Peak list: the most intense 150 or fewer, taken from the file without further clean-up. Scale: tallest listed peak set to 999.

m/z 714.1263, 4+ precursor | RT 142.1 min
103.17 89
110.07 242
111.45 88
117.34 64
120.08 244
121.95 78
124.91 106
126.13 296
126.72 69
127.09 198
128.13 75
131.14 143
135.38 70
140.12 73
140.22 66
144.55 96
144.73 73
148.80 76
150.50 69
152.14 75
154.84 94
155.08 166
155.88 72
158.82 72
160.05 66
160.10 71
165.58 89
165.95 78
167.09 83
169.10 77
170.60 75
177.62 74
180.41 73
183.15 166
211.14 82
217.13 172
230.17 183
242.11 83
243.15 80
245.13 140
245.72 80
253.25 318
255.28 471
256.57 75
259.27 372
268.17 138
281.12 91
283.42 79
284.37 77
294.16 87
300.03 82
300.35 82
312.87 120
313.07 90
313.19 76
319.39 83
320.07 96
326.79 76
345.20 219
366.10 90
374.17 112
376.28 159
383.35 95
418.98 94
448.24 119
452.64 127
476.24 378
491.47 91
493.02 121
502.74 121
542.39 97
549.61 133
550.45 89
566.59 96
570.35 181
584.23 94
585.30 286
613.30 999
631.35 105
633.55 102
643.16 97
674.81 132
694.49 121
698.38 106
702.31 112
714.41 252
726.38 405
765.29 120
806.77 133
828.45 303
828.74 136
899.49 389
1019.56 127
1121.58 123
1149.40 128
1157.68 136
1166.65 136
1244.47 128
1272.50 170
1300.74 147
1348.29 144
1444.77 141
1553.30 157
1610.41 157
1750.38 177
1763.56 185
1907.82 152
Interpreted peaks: 613.30 (b3) | 726.38 (b4) | 899.49 (y7) | 476.24 (b2) | 828.45 (y6) | 126.13 (reporter) | 585.30 (a3) | 120.08 (Imm-F) | 110.07 (Imm-H) | 345.20 (b1) | 230.17 (tag ion) | 570.35 (y2) | 376.28 (y1) | 131.14 (reporter) | 268.17 (internal-IPG) | 1166.65 (y10) | 448.24 (a2) | 374.17 (internal-PFE) | 698.38 (a4) | 242.11 (internal-PGS) | 128.13 (reporter)
Putative peptide: [+229.1629]-DMHIPGSPFEFTVGPIAGGGSH[+57.0215]K[+229.1629]
Match confidence: 40%
Other contenders: none found
Neutral mass: 2852.476 Da

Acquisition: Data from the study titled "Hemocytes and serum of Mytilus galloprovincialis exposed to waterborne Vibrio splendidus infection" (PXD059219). Sampled organism(s): Mytilus galloprovincialis. Sample conditions: run type: fraction series; material: hemocytes; tmt mix: 5 control and 5 Vibrio splendidus infected pools; fraction: high pH fraction 7. Peptides were generated by digestion with trypsin. Acquired on LTQ Orbitrap Elite.